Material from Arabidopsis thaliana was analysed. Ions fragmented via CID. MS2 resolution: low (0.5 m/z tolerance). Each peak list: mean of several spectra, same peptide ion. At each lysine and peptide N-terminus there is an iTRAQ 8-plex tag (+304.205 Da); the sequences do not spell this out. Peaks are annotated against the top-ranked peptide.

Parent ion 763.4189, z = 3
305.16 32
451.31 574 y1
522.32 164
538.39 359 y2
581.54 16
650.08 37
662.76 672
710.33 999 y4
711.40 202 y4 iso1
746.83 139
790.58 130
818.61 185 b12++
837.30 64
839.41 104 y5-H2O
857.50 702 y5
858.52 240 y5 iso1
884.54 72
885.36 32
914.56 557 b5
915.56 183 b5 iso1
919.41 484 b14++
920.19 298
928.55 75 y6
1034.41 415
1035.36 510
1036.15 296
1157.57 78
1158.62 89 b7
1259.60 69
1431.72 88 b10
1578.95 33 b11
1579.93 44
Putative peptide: VTFVYPFTTAFGDSK [99%]
Mods: only the fixed ones
Molecular formula: C95[13C]14H162N22[15N]2O29
Explained intensity: 61%
Bonds covered: 8 of 14
Species: Arabidopsis thaliana